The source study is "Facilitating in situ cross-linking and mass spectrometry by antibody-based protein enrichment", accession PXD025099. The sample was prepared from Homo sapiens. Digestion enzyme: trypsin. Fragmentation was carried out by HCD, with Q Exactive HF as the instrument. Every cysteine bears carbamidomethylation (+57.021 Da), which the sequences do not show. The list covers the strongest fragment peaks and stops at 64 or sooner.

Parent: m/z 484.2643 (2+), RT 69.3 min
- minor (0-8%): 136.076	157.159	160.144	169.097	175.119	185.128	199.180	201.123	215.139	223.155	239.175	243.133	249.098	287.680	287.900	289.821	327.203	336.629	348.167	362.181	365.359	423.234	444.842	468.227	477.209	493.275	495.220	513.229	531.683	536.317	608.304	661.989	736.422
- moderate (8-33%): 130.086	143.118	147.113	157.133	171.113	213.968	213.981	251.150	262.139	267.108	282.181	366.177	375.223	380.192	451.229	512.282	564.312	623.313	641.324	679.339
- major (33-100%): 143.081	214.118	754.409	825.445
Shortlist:
#1 [Carbamyl]-VAIEHLDK (prob. 0.90)
Modifications: carbamylation on the N-terminus | Chemical formula: C42H70N12O14 | Theoretical neutral mass: 966.5134 Da | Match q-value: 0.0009 | Precursor neutral mass: 966.514 Da
Peak labels:
130.086 y1-NH3
143.081 b1
147.113 y1
157.133 internal-AI-CO
185.128 internal-AI
214.118 b2
215.139 internal-IE-CO
223.155 internal-HL-CO
243.133 internal-IE
249.098 internal-EH-H2O
251.150 internal-HL
262.139 y2
267.108 internal-EH
327.203 b3
362.181 internal-IEH-H2O
366.177 internal-HLD
375.223 y3
380.192 internal-IEH
451.229 internal-AIEH
493.275 internal-IEHL
495.220 internal-EHLD
512.282 y4
623.313 y5-H2O
641.324 y5
754.409 y6
825.445 y7